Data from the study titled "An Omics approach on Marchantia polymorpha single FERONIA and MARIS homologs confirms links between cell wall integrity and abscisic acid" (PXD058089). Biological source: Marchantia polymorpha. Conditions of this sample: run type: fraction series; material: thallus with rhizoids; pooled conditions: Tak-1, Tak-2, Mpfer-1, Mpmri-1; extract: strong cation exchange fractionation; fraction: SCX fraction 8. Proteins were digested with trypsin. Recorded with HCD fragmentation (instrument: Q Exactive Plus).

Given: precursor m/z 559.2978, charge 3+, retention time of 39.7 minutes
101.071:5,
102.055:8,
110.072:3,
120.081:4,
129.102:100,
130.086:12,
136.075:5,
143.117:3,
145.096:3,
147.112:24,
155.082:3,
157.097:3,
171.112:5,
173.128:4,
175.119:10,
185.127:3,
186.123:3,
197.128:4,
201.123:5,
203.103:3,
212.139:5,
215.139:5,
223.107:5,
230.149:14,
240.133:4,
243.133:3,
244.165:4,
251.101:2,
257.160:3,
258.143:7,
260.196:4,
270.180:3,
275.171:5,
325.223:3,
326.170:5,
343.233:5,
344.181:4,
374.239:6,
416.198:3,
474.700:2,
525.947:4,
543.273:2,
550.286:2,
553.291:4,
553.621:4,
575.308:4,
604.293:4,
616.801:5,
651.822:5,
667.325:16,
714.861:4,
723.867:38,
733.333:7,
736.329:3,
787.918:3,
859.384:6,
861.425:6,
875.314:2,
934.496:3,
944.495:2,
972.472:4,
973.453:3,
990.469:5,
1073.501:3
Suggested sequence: TKLTELEKEDDVQK
Probability: 99%
Mods: none; Chemical formula: C71H122N18O28; Theoretical neutral mass: 1674.8676 Da; Intensity explained: 73%; Cleavages seen: 11 of 13; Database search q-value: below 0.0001; Organism: Marchantia polymorpha
Assignments: {"imm(Q)": 101.071, "imm(E)": 102.055, "y1-H2O": 129.102, "y1-NH3": 130.086, "y1": 147.112, "int(LT-H2O)": 197.128, "b2-H2O": 212.139, "int(LT)": 215.139, "b2": 230.149, "int(EL)": 243.133, "y2-H2O": 257.160, "y2-NH3": 258.143, "y2": 275.171, "b3-H2O": 325.223, "int(LTE-H2O)": 326.170, "b3": 343.233, "int(LTE)": 344.181, "y3": 374.239, "y9-H2O 2+": 543.273, "precursor-H2O 3+": 553.291, "precursor-NH3 3+": 553.621, "y5": 604.293, "y10 2+": 616.801, "b11 2+": 651.822, "y11 2+": 667.325, "y12-H2O 2+": 714.861, "y12 2+": 723.867, "y6": 733.333, "y13 2+": 787.918, "y7": 861.425, "y8-NH3": 973.453, "y8": 990.469}